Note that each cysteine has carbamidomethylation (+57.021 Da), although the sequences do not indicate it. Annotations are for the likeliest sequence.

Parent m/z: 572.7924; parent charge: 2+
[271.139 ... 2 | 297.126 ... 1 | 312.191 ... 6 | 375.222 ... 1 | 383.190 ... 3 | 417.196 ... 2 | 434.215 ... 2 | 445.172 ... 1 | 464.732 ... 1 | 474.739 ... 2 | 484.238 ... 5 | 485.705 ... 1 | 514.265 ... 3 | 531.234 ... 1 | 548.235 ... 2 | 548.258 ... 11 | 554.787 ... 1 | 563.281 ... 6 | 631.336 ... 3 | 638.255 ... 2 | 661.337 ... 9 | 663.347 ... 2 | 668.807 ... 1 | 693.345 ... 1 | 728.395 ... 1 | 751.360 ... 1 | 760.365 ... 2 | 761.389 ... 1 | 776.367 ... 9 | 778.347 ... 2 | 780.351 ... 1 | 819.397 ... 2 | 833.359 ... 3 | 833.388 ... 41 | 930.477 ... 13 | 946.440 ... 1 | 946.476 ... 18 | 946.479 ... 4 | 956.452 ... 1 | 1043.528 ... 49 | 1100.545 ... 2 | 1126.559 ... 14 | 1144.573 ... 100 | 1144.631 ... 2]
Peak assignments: 434.215 [y3 +CVR], 548.258 [y4 +N], 661.337 [y5 +I], 776.367 [y6 +D], 833.388 [y7 +G], 417.196 [y7²⁺], 946.476 [y8 +L], 1043.528 [y9 +P], 312.191 [b3 +TPL], 484.238 [b5 +GD], 531.234 [y4-NH3], 464.732 [y8-H2O²⁺], 693.345 [b7-H2O], 1144.573 [precursor], 383.190 [int(PLGD)]
Hits:
1) TPLGDINCVR - confident
Calculated mass: 1143.5706 Da; Share of listed intensity explained: 76%; Source protein: Peptidoglycan glycosyltransferase (Amuc_0514, B2UNY2); Residues: 443-452; Organism: Akkermansia muciniphila

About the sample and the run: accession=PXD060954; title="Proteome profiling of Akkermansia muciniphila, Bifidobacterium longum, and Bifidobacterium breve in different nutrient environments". Source organism: Akkermansia muciniphila ATCC BAA-835. Sample details: strain: ATCC BAA-835; treatment: monoculture; medium: BHI base medium; material: cell pellet; time: 24 h. Digestion of the proteins employed trypsin. Data were collected on timsTOF Pro.